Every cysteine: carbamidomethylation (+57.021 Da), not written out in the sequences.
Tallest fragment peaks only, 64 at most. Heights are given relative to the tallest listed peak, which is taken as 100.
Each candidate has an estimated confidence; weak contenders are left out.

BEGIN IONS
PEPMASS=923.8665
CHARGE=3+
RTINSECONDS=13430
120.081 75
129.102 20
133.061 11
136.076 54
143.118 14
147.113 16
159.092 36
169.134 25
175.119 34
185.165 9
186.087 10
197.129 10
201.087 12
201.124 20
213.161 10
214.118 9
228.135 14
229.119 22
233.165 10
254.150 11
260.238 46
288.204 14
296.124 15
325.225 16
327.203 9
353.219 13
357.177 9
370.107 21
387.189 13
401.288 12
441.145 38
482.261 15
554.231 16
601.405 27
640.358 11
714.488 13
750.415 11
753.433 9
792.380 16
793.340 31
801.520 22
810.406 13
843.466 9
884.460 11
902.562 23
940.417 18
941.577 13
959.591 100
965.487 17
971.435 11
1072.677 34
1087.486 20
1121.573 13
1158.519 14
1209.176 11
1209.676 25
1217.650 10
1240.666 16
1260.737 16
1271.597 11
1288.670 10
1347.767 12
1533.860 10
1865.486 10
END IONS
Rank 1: VGPVPVLVM[Oxidation]SLLFIASVFMLHIWGK
Estimated probability: 0.90
Other possibilities: nothing close
PTMs: oxidation on M9 | Formula: C135H213N29O29S2 | Intensity explained: 21% | Protein: Protein transport protein Sec61 subunit beta (733070, Q2F5L5) | Protein's organism: Bombyx mori | Stretches of unproven order: V1-P3, P5-A15, S16-M19, H21-G24
Fragment matches: immonium F at 120.08 | a2 at 129.10 | y1 at 147.11 | immonium W at 159.09 | b3 at 254.15 | a4 at 325.23 | b4 at 353.22 | y5 at 640.36 | y6 at 753.43 | y21++ at 1209.18 | y21++ M+1 at 1209.68 | y10 at 1217.65

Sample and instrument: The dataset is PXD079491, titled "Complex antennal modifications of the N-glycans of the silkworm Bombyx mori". Material from Bombyx mori was analysed. Digestion of the proteins employed trypsin. Fragmentation by HCD; spectra measured on Q Exactive HF.